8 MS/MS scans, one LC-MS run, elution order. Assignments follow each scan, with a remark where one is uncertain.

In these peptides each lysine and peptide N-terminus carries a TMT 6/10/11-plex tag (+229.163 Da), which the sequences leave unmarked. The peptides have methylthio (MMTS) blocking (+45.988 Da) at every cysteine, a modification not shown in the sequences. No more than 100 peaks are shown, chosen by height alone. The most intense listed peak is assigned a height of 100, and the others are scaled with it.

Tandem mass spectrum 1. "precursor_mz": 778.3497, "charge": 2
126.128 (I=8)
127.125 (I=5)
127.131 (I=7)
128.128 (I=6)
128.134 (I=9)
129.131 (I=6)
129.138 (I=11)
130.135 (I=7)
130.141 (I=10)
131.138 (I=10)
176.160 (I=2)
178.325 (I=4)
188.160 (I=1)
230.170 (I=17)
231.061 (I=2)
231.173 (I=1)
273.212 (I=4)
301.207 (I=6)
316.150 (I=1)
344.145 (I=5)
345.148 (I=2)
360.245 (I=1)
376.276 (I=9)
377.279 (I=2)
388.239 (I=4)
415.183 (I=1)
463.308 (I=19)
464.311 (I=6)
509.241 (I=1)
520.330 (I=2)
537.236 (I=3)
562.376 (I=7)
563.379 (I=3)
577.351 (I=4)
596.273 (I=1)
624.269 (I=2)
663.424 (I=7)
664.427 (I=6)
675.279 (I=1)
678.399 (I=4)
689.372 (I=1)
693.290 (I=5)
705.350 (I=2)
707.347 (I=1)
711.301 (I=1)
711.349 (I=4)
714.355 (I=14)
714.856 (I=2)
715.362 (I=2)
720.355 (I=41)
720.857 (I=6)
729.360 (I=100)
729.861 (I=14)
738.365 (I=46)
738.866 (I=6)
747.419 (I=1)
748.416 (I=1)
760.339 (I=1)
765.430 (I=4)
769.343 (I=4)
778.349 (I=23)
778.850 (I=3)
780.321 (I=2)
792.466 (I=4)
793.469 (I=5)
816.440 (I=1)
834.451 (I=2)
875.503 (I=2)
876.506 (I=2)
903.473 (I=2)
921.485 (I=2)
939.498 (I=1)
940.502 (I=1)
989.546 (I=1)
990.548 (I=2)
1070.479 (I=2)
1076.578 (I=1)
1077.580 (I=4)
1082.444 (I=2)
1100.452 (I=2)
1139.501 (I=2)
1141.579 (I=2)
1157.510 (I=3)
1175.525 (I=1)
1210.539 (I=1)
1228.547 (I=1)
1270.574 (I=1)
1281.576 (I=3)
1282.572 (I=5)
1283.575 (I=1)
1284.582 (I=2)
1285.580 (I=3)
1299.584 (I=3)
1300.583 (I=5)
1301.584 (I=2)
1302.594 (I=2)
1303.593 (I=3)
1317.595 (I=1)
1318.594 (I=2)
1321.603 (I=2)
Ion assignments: 729.360 precursor-H3PO4++; 778.349 precursor++; 463.308 y(2); 230.170 whole tag; 729.861 precursor-H3PO4++ isotope; 129.138 reporter; 130.141 reporter; 131.138 reporter; 376.276 y(1); 128.134 reporter; 126.128 reporter; 127.131 reporter; 130.135 reporter; 129.131 reporter; 301.207 b(1); 464.311 y(2) isotope; 128.128 reporter; 127.125 reporter; 693.290 b(5)-H3PO4; 388.239 b(2); 769.343 precursor-H2O++; 577.351 y(4); 273.212 a(1); 765.430 y(6); 678.399 y(5); 537.236 b(3); 778.850 precursor++ isotope; 1157.510 y(10)-H3PO4; 624.269 b(4); 834.451 y(7)-H3PO4; 780.321 b(6)-H3PO4; 520.330 y(3); 921.485 y(8)-H3PO4; 377.279 y(1) isotope; 1070.479 y(9)-H3PO4; 1082.444 b(10)-H3PO4; 509.241 a(3); 360.245 a(2); 596.273 a(4); 747.419 y(6)-H2O; 231.173 whole tag isotope
Best match: ASCSS[Phospho]STGGSK, probability 0.60; ASCSSS[Phospho]TGGSK, probability 0.35
The doubt is over which residue is modified.
Source protein: Glycogen [starch] synthase, muscle (Gys1, Q9Z1E4)
Species: Mus musculus

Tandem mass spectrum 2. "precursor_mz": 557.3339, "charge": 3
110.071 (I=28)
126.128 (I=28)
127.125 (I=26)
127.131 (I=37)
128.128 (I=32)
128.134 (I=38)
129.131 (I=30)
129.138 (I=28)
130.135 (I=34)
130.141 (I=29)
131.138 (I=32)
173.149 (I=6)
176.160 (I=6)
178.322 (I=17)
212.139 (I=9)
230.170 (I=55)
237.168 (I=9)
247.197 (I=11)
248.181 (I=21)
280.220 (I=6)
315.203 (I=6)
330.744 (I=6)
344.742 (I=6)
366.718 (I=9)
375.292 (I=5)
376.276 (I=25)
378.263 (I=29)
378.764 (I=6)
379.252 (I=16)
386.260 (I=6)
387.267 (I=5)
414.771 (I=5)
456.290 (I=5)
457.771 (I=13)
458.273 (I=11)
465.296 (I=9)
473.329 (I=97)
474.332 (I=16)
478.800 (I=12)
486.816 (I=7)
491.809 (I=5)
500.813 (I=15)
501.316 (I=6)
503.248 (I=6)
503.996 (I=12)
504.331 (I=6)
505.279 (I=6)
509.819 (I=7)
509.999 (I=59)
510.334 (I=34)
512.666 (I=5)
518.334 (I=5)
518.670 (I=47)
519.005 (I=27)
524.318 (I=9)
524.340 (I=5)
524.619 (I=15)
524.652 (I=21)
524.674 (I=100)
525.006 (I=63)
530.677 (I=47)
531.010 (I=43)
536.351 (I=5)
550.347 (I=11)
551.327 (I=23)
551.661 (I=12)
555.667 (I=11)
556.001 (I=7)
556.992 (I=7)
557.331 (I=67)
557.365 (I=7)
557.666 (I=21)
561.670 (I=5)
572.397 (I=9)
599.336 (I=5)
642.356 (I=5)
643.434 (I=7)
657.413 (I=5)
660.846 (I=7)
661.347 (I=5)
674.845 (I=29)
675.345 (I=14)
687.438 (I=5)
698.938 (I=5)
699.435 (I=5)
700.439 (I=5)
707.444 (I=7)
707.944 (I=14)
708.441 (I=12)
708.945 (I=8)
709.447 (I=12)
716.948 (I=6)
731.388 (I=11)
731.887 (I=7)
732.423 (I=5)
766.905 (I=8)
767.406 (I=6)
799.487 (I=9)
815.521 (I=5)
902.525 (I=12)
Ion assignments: 524.674 precursor-H3PO4+++; 473.329 y(2); 557.331 precursor+++; 525.006 precursor-H3PO4+++ isotope; 230.170 whole tag; 128.134 reporter; 127.131 reporter; 130.135 reporter; 128.128 reporter; 131.138 reporter; 129.131 reporter; 130.141 reporter; 126.128 reporter; 129.138 reporter; 127.125 reporter; 376.276 y(1); 551.327 precursor-H2O+++; 557.666 precursor+++ isotope; 379.252 b(3)-H3PO4++; 474.332 y(2) isotope; 500.813 b(6)-H3PO4++; 551.661 precursor-H2O+++ isotope; 550.347 b(7)-H3PO4++; 572.397 y(3); 465.296 b(5)-H3PO4++; 237.168 y(2)++; 643.434 y(4); 505.279 b(5)-H2O++; 344.742 b(2)++; 501.316 b(6)-H3PO4++ isotope; 599.336 b(7)++; 815.521 y(6); 414.771 b(4)-H3PO4++
Best match: KTS[Phospho]ATAVPK, probability 0.95
Modifications: phosphorylation on S3
Molecular formula: C63[13C]12H132N14[15N]3O22P
Backbone bonds with an ion: 6 of 8
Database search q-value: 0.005
Source protein: Nascent polypeptide-associated complex subunit alpha, muscle-specific form (Naca, P70670)
Species: Mus musculus
Order not fixed by the main ion series: K1-T2, A4-T5

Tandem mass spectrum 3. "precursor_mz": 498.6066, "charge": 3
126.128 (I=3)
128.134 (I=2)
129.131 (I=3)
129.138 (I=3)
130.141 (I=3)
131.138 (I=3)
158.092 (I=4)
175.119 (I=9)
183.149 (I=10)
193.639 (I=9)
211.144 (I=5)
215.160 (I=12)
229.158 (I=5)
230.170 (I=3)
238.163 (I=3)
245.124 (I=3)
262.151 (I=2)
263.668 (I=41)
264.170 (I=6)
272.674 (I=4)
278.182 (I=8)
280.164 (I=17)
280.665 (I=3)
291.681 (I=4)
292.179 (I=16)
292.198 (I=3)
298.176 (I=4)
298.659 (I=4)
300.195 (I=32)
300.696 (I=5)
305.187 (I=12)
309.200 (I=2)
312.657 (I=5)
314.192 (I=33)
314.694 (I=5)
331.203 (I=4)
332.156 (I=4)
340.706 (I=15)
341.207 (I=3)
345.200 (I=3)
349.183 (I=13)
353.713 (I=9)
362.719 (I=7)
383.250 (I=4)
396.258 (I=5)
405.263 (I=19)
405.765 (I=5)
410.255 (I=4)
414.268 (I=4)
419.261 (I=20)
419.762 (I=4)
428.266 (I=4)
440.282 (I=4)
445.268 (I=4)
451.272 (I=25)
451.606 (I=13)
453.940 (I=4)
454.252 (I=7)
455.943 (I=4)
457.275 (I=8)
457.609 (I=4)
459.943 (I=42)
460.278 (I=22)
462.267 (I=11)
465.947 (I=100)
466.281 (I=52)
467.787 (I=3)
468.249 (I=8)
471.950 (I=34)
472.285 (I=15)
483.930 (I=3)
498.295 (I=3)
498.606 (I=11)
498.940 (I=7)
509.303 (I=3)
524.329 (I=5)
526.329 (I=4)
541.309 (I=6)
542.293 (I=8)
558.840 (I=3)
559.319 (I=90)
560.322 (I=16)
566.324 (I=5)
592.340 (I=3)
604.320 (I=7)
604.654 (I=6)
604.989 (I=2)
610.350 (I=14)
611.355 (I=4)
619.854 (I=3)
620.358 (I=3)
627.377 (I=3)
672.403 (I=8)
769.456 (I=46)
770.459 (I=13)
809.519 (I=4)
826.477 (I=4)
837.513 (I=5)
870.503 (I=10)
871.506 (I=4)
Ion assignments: 465.947 precursor-H3PO4+++; 559.319 y(5); 466.281 precursor-H3PO4+++ isotope; 769.456 y(7); 263.668 b(3)-H3PO4++; 314.192 b(4)-H3PO4++; 419.261 b(6)-H3PO4++; 280.164 y(5)++; 560.322 y(5) isotope; 349.183 y(3); 770.459 y(7) isotope; 498.606 precursor+++; 462.267 y(4); 183.149 int. PL-CO; 870.503 y(8); 193.639 b(1)++; 175.119 y(1); 672.403 y(6); 542.293 y(5)-NH3; 468.249 b(6)++; 362.719 b(5)-H3PO4++; 498.940 precursor+++ isotope; 264.170 b(3)-H3PO4++ isotope; 541.309 y(5)-H2O; 211.144 int. PL; 314.694 b(4)-H3PO4++ isotope; 837.513 b(6)-H3PO4; 524.329 b(8)-H3PO4++; 312.657 b(3)++; 229.158 b(2)++; 332.156 y(3)-NH3; 419.762 b(6)-H3PO4++ isotope; 298.176 int. PLS; 871.506 y(8) isotope; 440.282 b(2)-NH3; 158.092 y(1)-NH3; 526.329 b(3)-H3PO4; 627.377 b(4)-H3PO4; 131.138 reporter; 467.787 b(7)-H3PO4++; 230.170 whole tag; 280.665 y(5)++ isotope; 126.128 reporter; 245.124 y(2)-NH3; 129.131 reporter; 130.141 reporter; 129.138 reporter; 128.134 reporter; 262.151 y(2)
Best match: RAS[Phospho]TPLPLSSR, probability 0.98
Modifications: phosphorylation on S3
Molecular formula: C58[13C]4H110N18[15N]O21P
Backbone bonds with an ion: 10 of 10
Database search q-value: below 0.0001
Source protein: GTP-binding protein REM 1 (Rem1, O35929)
Species: Mus musculus
Order not fixed by the main ion series: none

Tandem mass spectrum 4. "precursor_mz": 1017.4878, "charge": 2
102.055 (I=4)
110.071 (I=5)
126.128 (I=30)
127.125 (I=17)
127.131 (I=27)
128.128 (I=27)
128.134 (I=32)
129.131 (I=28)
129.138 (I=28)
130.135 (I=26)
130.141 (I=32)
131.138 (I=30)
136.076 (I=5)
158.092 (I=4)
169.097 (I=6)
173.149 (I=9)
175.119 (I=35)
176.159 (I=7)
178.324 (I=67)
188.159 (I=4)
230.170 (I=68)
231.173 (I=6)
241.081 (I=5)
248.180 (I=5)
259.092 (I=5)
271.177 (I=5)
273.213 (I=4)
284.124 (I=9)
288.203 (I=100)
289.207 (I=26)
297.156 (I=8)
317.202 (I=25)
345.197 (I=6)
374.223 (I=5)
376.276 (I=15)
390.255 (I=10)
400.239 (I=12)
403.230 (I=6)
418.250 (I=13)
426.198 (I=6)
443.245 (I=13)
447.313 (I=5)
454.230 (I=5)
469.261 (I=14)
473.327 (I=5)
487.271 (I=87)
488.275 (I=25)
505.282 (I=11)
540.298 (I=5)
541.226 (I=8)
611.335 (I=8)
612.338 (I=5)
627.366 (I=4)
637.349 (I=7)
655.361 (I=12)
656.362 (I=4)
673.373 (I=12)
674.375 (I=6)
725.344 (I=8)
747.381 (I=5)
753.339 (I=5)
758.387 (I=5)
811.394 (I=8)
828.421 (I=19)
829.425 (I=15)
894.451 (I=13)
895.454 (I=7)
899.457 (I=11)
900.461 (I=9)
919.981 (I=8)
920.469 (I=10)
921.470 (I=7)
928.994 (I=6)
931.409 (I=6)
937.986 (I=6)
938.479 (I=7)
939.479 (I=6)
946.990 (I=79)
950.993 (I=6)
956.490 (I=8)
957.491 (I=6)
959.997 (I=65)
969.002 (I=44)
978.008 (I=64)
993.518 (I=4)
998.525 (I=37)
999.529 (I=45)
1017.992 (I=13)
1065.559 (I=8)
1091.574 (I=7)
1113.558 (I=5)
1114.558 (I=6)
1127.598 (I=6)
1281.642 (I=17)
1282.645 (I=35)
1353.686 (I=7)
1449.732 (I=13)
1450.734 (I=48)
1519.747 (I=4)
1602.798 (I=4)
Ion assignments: 288.203 y(2); 487.271 b(3)-H3PO4; 230.170 whole tag; 999.529 y(9) isotope; 998.525 y(9); 175.119 y(1); 130.141 reporter; 128.134 reporter; 131.138 reporter; 126.128 reporter; 129.138 reporter; 129.131 reporter; 128.128 reporter; 127.131 reporter; 289.207 y(2) isotope; 130.135 reporter; 317.202 b(1); 488.275 b(3)-H3PO4 isotope; 828.421 y(7); 127.125 reporter; 1281.642 y(12); 829.425 y(7) isotope; 418.250 b(2); 1449.732 y(14); 400.239 b(2)-H2O; 655.361 b(5)-H3PO4; 899.457 y(8); 390.255 a(2); 900.461 y(8) isotope; 284.124 int. PAD; 297.156 int. PAQ; 541.226 int. PAQED; 725.344 a(5); 811.394 y(7)-NH3; 231.173 whole tag isotope; 403.230 y(3); 1114.558 y(10) isotope; 426.198 int. PAQE; 454.230 int. PADVA; 1113.558 y(10); 271.177 y(2)-NH3; 753.339 b(5); 158.092 y(1)-NH3; 656.362 b(5)-H3PO4 isotope; 102.055 Imm-E
Best match: STS[Phospho]PAPADVAPAQEDLR, probability 0.99
Modifications: phosphorylation on S3
Molecular formula: C80[13C]4H138N22[15N]O33P
Backbone bonds with an ion: 11 of 16
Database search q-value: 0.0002
Source protein: Ras GTPase-activating protein-binding protein 1 (G3bp1, P97855)
Species: Mus musculus
Order not fixed by the main ion series: P4-A5, P6-A7, P11-E14

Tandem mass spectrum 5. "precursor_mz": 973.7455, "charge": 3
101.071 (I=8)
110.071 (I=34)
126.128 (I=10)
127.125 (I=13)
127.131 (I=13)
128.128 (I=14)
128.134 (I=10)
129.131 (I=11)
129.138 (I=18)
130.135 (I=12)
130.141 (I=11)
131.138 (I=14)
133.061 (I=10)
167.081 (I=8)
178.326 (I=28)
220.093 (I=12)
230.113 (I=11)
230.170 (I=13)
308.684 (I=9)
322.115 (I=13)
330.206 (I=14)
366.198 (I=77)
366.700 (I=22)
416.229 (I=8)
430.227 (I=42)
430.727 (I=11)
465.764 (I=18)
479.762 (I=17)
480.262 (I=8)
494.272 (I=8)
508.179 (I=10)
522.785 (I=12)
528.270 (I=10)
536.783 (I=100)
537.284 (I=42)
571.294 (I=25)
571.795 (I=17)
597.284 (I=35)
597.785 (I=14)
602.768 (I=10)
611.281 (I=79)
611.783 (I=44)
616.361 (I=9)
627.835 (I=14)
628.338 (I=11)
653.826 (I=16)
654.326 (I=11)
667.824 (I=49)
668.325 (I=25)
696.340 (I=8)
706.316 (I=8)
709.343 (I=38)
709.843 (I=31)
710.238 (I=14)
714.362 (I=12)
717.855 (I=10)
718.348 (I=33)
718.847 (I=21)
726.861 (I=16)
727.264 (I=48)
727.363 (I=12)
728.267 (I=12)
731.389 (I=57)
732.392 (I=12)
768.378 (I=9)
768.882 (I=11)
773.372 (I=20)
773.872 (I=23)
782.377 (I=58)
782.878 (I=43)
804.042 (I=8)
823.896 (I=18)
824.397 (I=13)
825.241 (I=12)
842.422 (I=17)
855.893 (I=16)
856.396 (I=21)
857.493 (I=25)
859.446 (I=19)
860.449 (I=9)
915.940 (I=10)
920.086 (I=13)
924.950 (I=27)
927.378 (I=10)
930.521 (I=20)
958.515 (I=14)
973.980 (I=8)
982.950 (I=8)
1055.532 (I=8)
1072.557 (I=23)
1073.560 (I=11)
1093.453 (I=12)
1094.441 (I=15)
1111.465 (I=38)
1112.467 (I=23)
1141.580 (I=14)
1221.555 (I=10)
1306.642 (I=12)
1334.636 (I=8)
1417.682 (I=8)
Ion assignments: 536.783 b(7)++; 611.281 b(8)++; 366.198 b(4)++; 782.377 b(11)++; 731.389 b(4); 667.824 b(9)++; 727.264 y(7)-H3PO4; 611.783 b(8)++ isotope; 782.878 b(11)++ isotope; 430.227 b(5)++; 537.284 b(7)++ isotope; 709.343 b(10)-H2O++; 1111.465 y(11)-H3PO4; 110.071 Imm-H; 718.348 b(10)++; 709.843 b(10)-H2O++ isotope; 668.325 b(9)++ isotope; 1072.557 b(7); 773.872 b(11)-H2O++ isotope; 1112.467 y(11)-H3PO4 isotope; 366.700 b(4)++ isotope; 718.847 b(10)++ isotope; 856.396 b(12)++ isotope; 773.372 b(11)-H2O++; 930.521 a(6); 859.446 b(5); 129.138 reporter; 842.422 b(5)-NH3; 479.762 b(6)++; 855.893 b(12)++; 958.515 b(6); 128.128 reporter; 131.138 reporter; 127.131 reporter; 230.170 whole tag; 127.125 reporter; 1306.642 a(9); 220.093 y(2); 825.241 y(7); 714.362 b(4)-NH3; 130.135 reporter; 728.267 y(7)-H3PO4 isotope; 732.392 b(4) isotope; 130.141 reporter; 129.131 reporter; 430.727 b(5)++ isotope; 1073.560 b(7) isotope; 230.113 int. TQ; 128.134 reporter; 133.061 y(1); 927.378 y(9)-H3PO4; 126.128 reporter; 528.270 b(7)-NH3++; 602.768 b(8)-NH3++; 1221.555 b(8); 616.361 b(3); 308.684 b(3)++; 860.449 b(5) isotope; 1334.636 b(9); 101.071 Imm-Q; 480.262 b(6)++ isotope; 1055.532 b(7)-NH3; 1417.682 b(10)-H2O
Best match: RTEDQVNCLTQM[Oxidation]PSSIHS[Phospho]DGESN, probability 0.95
Modifications: oxidation on M12 and phosphorylation on S18
Molecular formula: C109[13C]4H185N33[15N]O48PS3
Backbone bonds with an ion: 13 of 22
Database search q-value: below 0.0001
Source protein: Leucine-rich repeat-containing protein 39 (Lrrc39, Q8BGI7)
Species: Mus musculus
Order not fixed by the main ion series: R1-E3, P13-I16, H17-E21

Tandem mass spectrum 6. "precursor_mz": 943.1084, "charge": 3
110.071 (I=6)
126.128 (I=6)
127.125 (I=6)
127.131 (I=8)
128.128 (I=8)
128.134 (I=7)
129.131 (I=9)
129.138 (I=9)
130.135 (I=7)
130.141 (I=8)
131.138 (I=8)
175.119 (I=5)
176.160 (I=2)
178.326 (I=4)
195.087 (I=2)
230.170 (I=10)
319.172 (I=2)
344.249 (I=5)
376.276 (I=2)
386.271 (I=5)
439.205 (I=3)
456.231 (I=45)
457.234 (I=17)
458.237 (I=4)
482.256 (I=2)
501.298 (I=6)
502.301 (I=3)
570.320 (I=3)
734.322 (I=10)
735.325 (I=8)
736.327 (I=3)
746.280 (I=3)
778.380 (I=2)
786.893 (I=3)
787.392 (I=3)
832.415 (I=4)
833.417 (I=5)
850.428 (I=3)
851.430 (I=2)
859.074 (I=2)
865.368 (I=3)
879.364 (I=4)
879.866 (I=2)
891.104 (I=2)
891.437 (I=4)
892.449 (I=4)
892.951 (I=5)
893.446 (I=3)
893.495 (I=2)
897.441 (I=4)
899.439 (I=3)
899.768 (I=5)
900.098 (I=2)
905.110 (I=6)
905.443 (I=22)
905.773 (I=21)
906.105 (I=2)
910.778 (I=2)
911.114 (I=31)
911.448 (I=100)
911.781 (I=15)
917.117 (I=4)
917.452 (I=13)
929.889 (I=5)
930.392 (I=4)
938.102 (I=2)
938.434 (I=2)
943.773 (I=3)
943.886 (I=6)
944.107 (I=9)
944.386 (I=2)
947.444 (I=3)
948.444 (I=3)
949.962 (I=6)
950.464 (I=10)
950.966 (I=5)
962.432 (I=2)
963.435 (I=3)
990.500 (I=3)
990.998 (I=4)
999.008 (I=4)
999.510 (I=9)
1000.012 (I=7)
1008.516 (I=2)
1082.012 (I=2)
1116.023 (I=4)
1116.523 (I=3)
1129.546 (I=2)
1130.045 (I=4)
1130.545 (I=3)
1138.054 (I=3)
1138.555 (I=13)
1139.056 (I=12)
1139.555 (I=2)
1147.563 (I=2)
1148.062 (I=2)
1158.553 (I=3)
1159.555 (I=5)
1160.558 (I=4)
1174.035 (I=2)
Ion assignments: 456.231 y(4); 457.234 y(4) isotope; 230.170 whole tag; 734.322 y(6); 129.131 reporter; 129.138 reporter; 131.138 reporter; 735.325 y(6) isotope; 130.141 reporter; 128.128 reporter; 127.131 reporter; 128.134 reporter; 130.135 reporter; 126.128 reporter; 501.298 b(2); 110.071 Imm-H; 127.125 reporter; 175.119 y(1); 386.271 b(1); 832.415 b(5)-H3PO4; 458.237 y(4) 2nd isotope; 948.444 b(6)-H3PO4 isotope; 1158.553 y(10); 947.444 b(6)-H3PO4; 502.301 b(2) isotope; 570.320 b(3)-H3PO4; 736.327 y(6) 2nd isotope; 439.205 y(4)-NH3; 962.432 y(8); 319.172 y(3)
Best match: RDS[Phospho]FDDRGPSLNPVLDYDHGSR, probability 0.70; RDSFDDRGPS[Phospho]LNPVLDYDHGSR, probability 0.25
The doubt is over which residue is modified.

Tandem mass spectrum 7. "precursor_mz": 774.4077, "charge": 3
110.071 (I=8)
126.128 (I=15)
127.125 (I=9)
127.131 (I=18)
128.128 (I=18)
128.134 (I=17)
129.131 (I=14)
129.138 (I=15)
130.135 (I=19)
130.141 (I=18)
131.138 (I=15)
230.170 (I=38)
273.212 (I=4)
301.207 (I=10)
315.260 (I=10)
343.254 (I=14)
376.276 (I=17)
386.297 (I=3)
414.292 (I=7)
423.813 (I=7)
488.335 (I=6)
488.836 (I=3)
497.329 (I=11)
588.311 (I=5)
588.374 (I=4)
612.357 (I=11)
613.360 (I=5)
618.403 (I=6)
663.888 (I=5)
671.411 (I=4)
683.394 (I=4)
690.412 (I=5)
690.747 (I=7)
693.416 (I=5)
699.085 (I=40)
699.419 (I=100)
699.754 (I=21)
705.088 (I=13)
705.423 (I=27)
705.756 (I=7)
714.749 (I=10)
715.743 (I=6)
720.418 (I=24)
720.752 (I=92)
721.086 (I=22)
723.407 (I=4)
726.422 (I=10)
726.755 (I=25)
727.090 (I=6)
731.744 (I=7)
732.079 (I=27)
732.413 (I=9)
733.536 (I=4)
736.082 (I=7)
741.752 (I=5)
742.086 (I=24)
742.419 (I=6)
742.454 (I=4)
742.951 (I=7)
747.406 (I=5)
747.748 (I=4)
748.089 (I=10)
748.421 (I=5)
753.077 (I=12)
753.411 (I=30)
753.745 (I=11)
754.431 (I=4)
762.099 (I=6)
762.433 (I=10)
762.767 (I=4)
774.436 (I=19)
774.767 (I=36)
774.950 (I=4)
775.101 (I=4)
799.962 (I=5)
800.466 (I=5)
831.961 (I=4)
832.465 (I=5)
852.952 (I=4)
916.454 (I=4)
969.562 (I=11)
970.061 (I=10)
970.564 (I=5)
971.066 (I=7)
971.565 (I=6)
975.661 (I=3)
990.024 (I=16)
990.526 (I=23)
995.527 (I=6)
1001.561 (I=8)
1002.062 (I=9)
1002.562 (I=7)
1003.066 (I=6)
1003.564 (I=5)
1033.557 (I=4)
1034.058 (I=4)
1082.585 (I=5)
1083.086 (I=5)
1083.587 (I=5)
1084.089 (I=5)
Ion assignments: 230.170 whole tag; 753.411 precursor-CH4SO+++ isotope; 130.135 reporter; 130.141 reporter; 127.131 reporter; 128.128 reporter; 128.134 reporter; 376.276 y(1); 129.138 reporter; 131.138 reporter; 126.128 reporter; 129.131 reporter; 753.077 precursor-CH4SO+++; 612.357 b(4)-H3PO4; 497.329 b(3)-H3PO4; 753.745 precursor-CH4SO+++ 2nd isotope; 301.207 b(1); 127.125 reporter; 414.292 b(2); 423.813 y(3)++; 488.335 y(4)++; 613.360 b(4)-H3PO4 isotope; 741.752 precursor-H3PO4+++; 754.431 b(6)-H3PO4; 273.212 a(1); 588.374 y(6)++; 683.394 b(5)-H3PO4; 733.536 y(2); 488.836 y(4)++ isotope; 975.661 y(4); 386.297 a(2)
Best match: AIT[Phospho]DAAM[Oxidation]M[Oxidation]AEELKK, probability 0.90
Modifications: phosphorylation on T3, oxidation on M7 and oxidation on M8
Molecular formula: C88[13C]12H173N19[15N]3O33PS2
Backbone bonds with an ion: 7 of 13
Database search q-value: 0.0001
Order not fixed by the main ion series: T3-M8, A9-E10

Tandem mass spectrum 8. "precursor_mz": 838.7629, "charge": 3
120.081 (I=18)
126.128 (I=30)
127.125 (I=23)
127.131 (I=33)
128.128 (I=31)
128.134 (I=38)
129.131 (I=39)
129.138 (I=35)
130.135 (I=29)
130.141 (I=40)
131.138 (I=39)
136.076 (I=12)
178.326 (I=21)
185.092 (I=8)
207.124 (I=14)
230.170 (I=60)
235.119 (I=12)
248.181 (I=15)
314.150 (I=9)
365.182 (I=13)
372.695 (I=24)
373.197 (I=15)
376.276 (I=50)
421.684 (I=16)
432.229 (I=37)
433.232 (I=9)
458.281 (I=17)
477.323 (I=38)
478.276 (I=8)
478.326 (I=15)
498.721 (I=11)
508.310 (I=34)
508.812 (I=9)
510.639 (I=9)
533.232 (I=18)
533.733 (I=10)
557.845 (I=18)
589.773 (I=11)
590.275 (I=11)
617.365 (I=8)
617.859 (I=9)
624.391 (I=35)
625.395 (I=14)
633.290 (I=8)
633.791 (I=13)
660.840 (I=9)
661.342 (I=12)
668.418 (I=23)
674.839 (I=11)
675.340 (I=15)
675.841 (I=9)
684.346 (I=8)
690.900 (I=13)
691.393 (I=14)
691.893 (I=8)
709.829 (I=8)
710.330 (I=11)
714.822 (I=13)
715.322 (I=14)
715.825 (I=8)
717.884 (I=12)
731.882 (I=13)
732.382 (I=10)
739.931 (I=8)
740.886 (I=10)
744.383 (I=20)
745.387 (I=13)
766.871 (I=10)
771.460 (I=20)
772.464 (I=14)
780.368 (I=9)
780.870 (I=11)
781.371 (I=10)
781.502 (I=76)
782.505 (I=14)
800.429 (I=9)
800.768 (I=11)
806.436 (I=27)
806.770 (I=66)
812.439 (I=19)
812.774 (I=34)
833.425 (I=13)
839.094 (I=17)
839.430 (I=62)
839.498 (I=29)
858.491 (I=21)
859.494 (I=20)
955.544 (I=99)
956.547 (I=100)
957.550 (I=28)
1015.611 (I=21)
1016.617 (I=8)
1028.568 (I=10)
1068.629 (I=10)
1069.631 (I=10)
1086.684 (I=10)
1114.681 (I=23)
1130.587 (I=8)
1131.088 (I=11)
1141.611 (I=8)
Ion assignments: 956.547 y(6) isotope; 955.544 y(6); 230.170 whole tag; 376.276 y(1); 130.141 reporter; 129.131 reporter; 131.138 reporter; 128.134 reporter; 477.323 y(2); 432.229 b(2); 624.391 y(3); 129.138 reporter; 127.131 reporter; 128.128 reporter; 126.128 reporter; 130.135 reporter; 957.550 y(6) 2nd isotope; 372.695 b(5)-H3PO4++; 127.125 reporter; 858.491 y(5); 771.460 y(4); 744.383 b(5)-H3PO4; 859.494 y(5) isotope; 533.232 b(8)-H2O++; 120.081 Imm-F; 421.684 b(5)++; 373.197 b(5)-H3PO4++ isotope; 675.340 b(11)-H3PO4++ isotope; 478.326 y(2) isotope; 715.322 b(11)-H2O++ isotope; 772.464 y(4) isotope; 625.395 y(3) isotope; 745.387 b(5)-H3PO4 isotope; 714.822 b(11)-H2O++; 136.076 Imm-Y; 674.839 b(11)-H3PO4++; 589.773 b(9)-H2O++; 590.275 b(9)-H2O++ isotope; 780.870 b(12)++ isotope; 498.721 b(7)++; 1069.631 y(7) isotope; 533.733 b(8)-H2O++ isotope; 1068.629 y(7); 781.371 b(12)++ 2nd isotope; 675.841 b(11)-H3PO4++ 2nd isotope; 780.368 b(12)++; 433.232 b(2) isotope; 478.276 y(6)++; 715.825 b(11)-H2O++ 2nd isotope; 633.290 b(10)-H2O++
Best match: SDSRS[Phospho]PGSISYLPSFFTK, probability 0.98
Modifications: phosphorylation on S5
Molecular formula: C105[13C]8H175N24[15N]2O36P
Backbone bonds with an ion: 10 of 17
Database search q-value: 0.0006
Source protein: Nuclear receptor corepressor 1 (Ncor1, Q60974)
Species: Mus musculus
Order not fixed by the main ion series: S1-D2, S3-S5, P6-G7, S8-Y11

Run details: Derived from Mus musculus. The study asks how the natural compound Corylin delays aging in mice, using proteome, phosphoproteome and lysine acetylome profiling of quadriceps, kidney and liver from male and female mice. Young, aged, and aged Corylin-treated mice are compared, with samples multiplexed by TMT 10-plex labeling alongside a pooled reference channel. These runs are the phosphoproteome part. Experimental condition: strain: C57BL/6J; material: quadriceps muscle; extract: TiO2 phosphopeptide enrichment (acetyl-lysine flow-through); sex: male; mixed groups: young, aged, aged + Corylin, pooled reference. Cleavage enzyme: trypsin. The measurements were made on Orbitrap Fusion Lumos.